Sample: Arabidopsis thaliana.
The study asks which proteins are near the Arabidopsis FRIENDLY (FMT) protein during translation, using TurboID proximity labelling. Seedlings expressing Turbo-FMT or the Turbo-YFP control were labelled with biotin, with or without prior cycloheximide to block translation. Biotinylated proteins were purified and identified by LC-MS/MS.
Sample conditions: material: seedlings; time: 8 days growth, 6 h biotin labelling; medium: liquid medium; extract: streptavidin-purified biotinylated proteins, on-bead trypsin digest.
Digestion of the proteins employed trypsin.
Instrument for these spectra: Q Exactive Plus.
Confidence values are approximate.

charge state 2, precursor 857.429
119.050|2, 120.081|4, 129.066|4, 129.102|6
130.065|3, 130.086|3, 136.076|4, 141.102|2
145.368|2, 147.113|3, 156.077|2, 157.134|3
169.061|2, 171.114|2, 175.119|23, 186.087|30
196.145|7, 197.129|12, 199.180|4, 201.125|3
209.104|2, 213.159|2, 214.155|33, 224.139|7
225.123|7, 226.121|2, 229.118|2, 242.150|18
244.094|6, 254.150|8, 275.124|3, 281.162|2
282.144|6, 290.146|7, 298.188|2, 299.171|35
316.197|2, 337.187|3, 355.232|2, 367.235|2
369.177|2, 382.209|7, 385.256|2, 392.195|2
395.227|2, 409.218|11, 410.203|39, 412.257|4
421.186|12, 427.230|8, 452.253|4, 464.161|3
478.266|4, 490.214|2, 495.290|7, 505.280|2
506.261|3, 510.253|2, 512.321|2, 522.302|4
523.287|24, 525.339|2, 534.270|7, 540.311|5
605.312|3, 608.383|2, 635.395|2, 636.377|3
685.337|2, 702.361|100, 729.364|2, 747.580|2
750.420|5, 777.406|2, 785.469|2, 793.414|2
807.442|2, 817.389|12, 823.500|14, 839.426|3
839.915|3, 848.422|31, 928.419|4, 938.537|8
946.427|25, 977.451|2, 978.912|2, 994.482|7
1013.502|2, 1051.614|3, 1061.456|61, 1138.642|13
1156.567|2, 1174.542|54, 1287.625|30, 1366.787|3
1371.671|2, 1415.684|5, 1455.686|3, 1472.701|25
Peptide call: QLGQLLDEDPALMDR
Match probability: 99%
PTMs: none; Calculated mass: 1712.8403 Da; Share of listed intensity explained: 76%; Cleavages seen: 13 of 14
Fragment matches:
| m/z | ion |
|---|---|
| 175.119 | y1 |
| 290.146 | y2 |
| 421.186 | y3 |
| 534.270 | y4 |
| 605.312 | y5 |
| 702.361 | y6 |
| 817.389 | y7 |
| 946.427 | y8 |
| 1061.456 | y9 |
| 1174.542 | y10 |
| 1287.625 | y11 |
| 1415.684 | y12 |
| 1472.701 | y13 |
| 242.150 | b2 |
| 299.171 | b3 |
| 427.230 | b4 |
| 540.311 | b5 |
| 685.337 | y6-NH3 |
| 928.419 | y8-H2O |
| 1455.686 | y13-NH3 |
| 224.139 | b2-H2O |
| 225.123 | b2-NH3 |
| 281.162 | b3-H2O |
| 282.144 | b3-NH3 |
| 409.218 | b4-H2O |
| 410.203 | b4-NH3 |
| 522.302 | b5-H2O |
| 523.287 | b5-NH3 |
| 636.377 | b6-NH3 |
| 750.420 | b7-H2O |
| 994.482 | b9-H2O |
| 214.155 | a2 |
| 512.321 | a5 |
| 848.422 | p-H2O²⁺ |
| 171.114 | int(LG) |
| 186.087 | int(GQ) |
| 201.125 | int(LD-CO) |
| 229.118 | int(LD) |
| 355.232 | int(QLL) |
| 412.257 | int(LGQL) |